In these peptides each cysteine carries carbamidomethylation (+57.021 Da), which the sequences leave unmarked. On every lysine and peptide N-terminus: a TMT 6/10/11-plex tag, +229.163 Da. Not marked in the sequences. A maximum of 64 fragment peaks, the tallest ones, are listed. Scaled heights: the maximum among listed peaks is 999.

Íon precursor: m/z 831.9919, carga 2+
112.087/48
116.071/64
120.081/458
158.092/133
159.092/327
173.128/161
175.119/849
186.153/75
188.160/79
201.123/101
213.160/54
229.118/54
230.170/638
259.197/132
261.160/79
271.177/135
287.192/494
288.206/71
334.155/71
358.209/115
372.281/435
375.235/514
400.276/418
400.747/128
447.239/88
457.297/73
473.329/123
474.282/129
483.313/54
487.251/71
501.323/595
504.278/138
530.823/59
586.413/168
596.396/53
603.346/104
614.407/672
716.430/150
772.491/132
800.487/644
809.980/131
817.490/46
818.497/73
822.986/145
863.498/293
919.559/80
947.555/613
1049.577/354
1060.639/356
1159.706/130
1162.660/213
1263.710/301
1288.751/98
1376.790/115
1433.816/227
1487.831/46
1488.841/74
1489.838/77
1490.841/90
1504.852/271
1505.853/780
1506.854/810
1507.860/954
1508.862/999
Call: GLTLWFLVESIR - firm, 99%
Modifications: only the fixed ones; Formula: C77[13C]4H128N17[15N]O19; Precursor mass error: -0.9 ppm; Cleavages seen: 11 of 11; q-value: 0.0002; Measured neutral mass: 1661.969 Da; Order not fixed by the main ion series: none
Interpreted peaks: 112.087 is immonium R-17; 120.081 is immonium F; 158.092 is y1-17; 159.092 is immonium W; 173.128 is int(SI-28); 175.119 is y1; 201.123 is int(SI); 213.160 is int(LV); 229.118 is int(VE); 230.170 is tag ion; 259.197 is a1; 261.160 is int(FL); 271.177 is y2-17; 287.192 is b1; 288.206 is y2; 334.155 is int(WF); 358.209 is y3-17; 372.281 is a2; 375.235 is y3; 400.276 is b2; 447.239 is int(LWF); 473.329 is a3; 483.313 is b3-18; 487.251 is y4-17; 501.323 is b3; 504.278 is y4; 586.413 is a4; 596.396 is b4-18; 603.346 is y5; 614.407 is b4; 716.430 is y6; 772.491 is a5; 800.487 is b5; 822.986 is p-18^2+; 863.498 is y7; 919.559 is a6; 947.555 is b6; 1049.577 is y8; 1060.639 is b7; 1159.706 is b8; 1162.660 is y9; 1263.710 is y10; 1288.751 is b9; 1376.790 is y11

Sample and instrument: Species of origin: Synechococcus elongatus PCC 7942 = FACHB-805. Sample details: strain: PCC 7942; time: dusk; extract: insoluble pellet fraction. Proteolysis: trypsin. MS/MS on Orbitrap Fusion Lumos, fragmentation by HCD.